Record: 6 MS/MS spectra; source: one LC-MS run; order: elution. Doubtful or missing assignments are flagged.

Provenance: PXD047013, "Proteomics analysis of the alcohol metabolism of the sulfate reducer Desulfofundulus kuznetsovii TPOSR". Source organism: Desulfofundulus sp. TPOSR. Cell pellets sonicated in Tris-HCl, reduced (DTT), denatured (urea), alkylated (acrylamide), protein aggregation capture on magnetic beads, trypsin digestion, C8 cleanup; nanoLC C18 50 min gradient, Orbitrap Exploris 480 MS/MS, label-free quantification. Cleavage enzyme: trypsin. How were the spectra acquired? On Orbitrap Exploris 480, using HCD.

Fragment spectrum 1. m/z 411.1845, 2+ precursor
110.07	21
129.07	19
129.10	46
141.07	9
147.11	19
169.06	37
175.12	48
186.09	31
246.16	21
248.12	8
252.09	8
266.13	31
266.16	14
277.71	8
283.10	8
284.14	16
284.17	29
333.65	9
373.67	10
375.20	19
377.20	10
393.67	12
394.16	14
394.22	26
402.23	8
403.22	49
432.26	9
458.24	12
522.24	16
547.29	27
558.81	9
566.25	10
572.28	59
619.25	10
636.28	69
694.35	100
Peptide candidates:
- GQNM(+15.99)EAR (99%)
Calculated monoisotopic mass: 820.3498 Da
Error: +5.7 ppm
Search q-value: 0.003
Source protein: Iron-containing alcohol dehydrogenase (GFC01_00315, A0A6N7IMC2)
Observed mass: 820.354 Da
Peptide ends: one end was not made by the enzyme
Order not fixed by the main ion series: G1-Q2
Ion assignments: b2-NH3 169.06; y1 175.12; b2 186.09; y2 246.16; b3-NH3 283.10; y6-H2O²⁺ 373.67; y3 375.20; y4-CH4SO 458.24; y4 522.24; y5-CH4SO 572.28; y5-NH3 619.25; y5 636.28

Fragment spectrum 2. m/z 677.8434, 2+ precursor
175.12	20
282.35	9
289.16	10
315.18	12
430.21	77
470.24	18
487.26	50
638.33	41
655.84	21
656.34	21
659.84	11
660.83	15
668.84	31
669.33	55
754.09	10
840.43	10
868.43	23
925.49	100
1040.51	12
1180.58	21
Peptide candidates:
- GTRDPNNIPTNR (70%)
Observed mass: 1353.672 Da
Ion assignments: y1 175.12; y2 289.16; b3 315.18; b4 430.21; y4-NH3 470.24; y4 487.26; precursor-H2O²⁺ 668.84; precursor-NH3²⁺ 669.33; a8 840.43; b8 868.43; y8 925.49; y9 1040.51; b11 1180.58

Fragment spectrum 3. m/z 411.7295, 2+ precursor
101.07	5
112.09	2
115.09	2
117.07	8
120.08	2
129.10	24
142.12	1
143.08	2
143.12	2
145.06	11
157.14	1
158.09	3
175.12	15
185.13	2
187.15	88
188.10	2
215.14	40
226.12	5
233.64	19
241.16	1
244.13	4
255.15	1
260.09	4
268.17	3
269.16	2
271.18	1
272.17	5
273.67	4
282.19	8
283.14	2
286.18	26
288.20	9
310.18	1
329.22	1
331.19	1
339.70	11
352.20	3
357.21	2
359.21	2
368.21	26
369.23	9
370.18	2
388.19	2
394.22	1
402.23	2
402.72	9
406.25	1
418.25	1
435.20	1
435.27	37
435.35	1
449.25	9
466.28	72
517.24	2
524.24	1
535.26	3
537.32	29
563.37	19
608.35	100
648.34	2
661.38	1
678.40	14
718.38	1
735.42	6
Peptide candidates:
- SGDKFLR (99%)
Calculated monoisotopic mass: 821.4396 Da
Error: +5.9 ppm
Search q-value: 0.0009
Source protein: Rhodanese-related sulfurtransferase (SAMN02745219_00175, A0A1M6AJZ1)
Observed mass: 821.444 Da
Peptide ends: one end was not made by the enzyme
Order not fixed by the main ion series: none
Ion assignments: imm(R-NH3) 112.09; a2 117.07; imm(F) 120.08; b2 145.06; y1-NH3 158.09; y1 175.12; b3 260.09; y2-NH3 271.18; y4-NH3²⁺ 273.67; y4²⁺ 282.19; y2 288.20; y5-NH3²⁺ 331.19; y5²⁺ 339.70; y6-H2O²⁺ 359.21; y6²⁺ 368.21; b4-H2O 370.18; b4 388.19; precursor-H2O²⁺ 402.72; y3-NH3 418.25; y3 435.27; b5-H2O 517.24; b5 535.26; y4 563.37; b6 648.34; y5-NH3 661.38; y5 678.40; y6 735.42

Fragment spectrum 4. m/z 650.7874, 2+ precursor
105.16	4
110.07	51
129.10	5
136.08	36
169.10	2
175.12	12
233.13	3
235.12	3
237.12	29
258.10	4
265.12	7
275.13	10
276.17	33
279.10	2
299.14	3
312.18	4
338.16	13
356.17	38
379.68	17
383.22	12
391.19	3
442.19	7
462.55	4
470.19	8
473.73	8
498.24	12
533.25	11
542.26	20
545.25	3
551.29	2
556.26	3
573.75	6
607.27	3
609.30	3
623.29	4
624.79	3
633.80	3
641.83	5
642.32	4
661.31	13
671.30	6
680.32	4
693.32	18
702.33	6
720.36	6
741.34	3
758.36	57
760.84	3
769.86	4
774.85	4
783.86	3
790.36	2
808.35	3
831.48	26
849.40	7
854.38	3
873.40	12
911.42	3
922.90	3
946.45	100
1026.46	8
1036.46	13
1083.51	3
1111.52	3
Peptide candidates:
- TYYDPYDAHR (99%)
Calculated monoisotopic mass: 1299.5520 Da
Error: +6.3 ppm
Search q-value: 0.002
Observed mass: 1299.560 Da
Peptide ends: one end was not made by the enzyme
Order not fixed by the main ion series: T1-Y2
Ion assignments: imm(H) 110.07; imm(Y) 136.08; y1 175.12; a2 237.12; b2 265.12; y2 312.18; y6²⁺ 379.68; y3 383.22; y4 498.24; y5 661.31; y6-NH3 741.34; y6 758.36; y7 873.40; y8 1036.46

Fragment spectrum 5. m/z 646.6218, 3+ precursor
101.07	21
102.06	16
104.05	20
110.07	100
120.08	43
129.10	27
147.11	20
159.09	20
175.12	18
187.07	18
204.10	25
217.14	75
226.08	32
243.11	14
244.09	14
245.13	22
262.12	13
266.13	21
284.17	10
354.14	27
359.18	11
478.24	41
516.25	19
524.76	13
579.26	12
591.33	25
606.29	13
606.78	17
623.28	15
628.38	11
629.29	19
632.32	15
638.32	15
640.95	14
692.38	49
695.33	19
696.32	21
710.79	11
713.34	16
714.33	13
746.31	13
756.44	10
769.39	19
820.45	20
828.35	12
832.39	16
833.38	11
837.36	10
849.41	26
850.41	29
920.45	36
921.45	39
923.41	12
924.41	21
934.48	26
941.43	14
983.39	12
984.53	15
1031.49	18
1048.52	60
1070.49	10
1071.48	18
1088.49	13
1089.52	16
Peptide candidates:
- HQDELMDNWHNAYHK (90%)
Calculated monoisotopic mass: 1936.8275 Da
Error: +8.3 ppm
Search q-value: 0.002
Source protein: DUF4160 domain-containing protein (GFC01_06260, A0A6N7IPE3)
Observed mass: 1936.844 Da
Peptide ends: one end was not made by the enzyme
Order not fixed by the main ion series: H1-Q2, D3-L5, M6-N8
Ion assignments: imm(Q) 101.07; imm(E) 102.06; imm(M) 104.05; imm(H) 110.07; y1-H2O 129.10; y1 147.11; imm(W) 159.09; b2 266.13; y2 284.17; b5 623.28; y5 632.32; precursor-NH3³⁺ 640.95; b11²⁺ 710.79; b12²⁺ 746.31; y6 769.39; y13-NH3²⁺ 828.35; b8 983.39

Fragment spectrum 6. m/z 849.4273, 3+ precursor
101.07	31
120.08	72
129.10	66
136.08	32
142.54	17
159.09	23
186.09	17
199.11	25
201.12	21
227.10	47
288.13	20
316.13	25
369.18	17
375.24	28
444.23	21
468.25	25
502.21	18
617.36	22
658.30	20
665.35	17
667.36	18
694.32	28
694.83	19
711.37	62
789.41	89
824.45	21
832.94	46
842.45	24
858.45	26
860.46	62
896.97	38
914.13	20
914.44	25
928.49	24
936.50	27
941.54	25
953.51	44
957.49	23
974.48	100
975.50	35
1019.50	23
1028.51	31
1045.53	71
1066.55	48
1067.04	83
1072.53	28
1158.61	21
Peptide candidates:
- WETAKELGLEDDLANAGDELTVR selected as M+1 (90%)
Calculated monoisotopic mass: 2544.2344 Da
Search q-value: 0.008
Source protein: Small, acid-soluble spore protein, alpha/beta type (SAMN02745219_00134, A0A1M6AFW3)
Observed mass: 2545.260 Da (M+1 peak)
Order not fixed by the main ion series: W1-E2, T3-L7, G8-E10, G17-D18, E19-L20, T21-R23
Ion assignments: imm(W) 159.09; a2 288.13; b2 316.13; y3 375.24; y5 617.36; b12²⁺ 694.32; y13²⁺ 694.83; y7 789.41; b7 858.45; y8 860.46; y9 974.48; y10-NH3 1028.51; y10 1045.53; y11 1158.61